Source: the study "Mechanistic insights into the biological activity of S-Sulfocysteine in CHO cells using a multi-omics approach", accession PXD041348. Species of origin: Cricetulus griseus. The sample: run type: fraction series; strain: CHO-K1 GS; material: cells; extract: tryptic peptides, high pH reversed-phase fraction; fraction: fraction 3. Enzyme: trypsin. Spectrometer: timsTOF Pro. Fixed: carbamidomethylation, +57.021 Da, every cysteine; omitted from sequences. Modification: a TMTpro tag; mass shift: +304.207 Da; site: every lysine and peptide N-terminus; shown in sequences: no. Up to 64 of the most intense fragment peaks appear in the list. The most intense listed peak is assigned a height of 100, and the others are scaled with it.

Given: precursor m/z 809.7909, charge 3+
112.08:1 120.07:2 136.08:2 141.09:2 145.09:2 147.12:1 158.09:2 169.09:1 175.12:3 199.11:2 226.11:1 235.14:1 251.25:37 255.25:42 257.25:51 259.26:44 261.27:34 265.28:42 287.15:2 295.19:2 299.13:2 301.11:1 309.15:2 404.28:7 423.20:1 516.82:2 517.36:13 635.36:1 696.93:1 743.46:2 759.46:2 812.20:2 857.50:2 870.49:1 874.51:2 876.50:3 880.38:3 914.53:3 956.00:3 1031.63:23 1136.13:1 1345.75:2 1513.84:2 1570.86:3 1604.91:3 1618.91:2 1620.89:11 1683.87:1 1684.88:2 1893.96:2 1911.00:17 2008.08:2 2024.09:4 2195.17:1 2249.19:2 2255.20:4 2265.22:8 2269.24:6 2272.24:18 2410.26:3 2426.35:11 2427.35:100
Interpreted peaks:
y1-NH3 158.09
y1 175.12
b1 404.28
b2 517.36
b4 743.46
b5 857.50
b6 914.53
y15++ 956.00
y6 1031.63
y9 1345.75
y11 1513.84
y12 1570.86
y13 1684.88
y15-NH3 1893.96
y15 1911.00
y16 2024.09
precursor 2427.35
Suggested sequence: VIPENGPAAQDPNNVKR, confident
Modifications: only the fixed ones | Formula: C93[13C]14H177N27[15N]4O32 | Calculated mass: 2426.3527 Da | Intensity explained: 34% | Bonds covered: 8 of 16 | Precursor neutral mass: 2426.351 Da | Residues the ladder does not order: P3-E4, P7-A8, A9-D11, P12-K16